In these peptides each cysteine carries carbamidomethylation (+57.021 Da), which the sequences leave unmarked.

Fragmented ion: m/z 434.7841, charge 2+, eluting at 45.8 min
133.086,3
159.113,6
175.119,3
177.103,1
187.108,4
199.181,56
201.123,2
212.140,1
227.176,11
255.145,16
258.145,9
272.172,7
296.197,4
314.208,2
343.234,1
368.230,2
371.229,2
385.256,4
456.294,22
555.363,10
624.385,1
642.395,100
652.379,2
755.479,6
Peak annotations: 175.119 is y1 +R, 272.172 is y2 +P, 385.256 is y3 +L, 456.294 is y4 +A, 555.363 is y5 +V, 642.395 is y6 +S, 755.479 is y7 +I, 227.176 is b2 +LI, 314.208 is b3 +S, 255.145 is y2-NH3, 368.230 is y3-NH3, 624.385 is y6-H2O, 296.197 is b3-H2O, 199.181 is a2, 159.113 is internal SV-CO, 187.108 is internal SV, 201.123 is internal IS, 258.145 is internal SVA, 371.229 is internal ISVA
Shortlist:
  LISVALPR: very strong, 99%
PTMs: none; Elemental formula: C40H73N11O10; Precursor mass error: -0.6 ppm; Share of listed intensity explained: 97%; Bonds covered: 7 of 7; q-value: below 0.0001; Taxon: Sulfurospirillum multivorans; Neutral mass: 867.554 Da; Order not shown by the fragments: none

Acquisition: The study's record names Sulfurospirillum multivorans and Sulfurospirillum cavolei NBRC 109482. The sample: material: cells; extract: crude extract, short SDS gel cleanup. Proteins were digested with trypsin. Instrument: Orbitrap Fusion; fragmentation: HCD.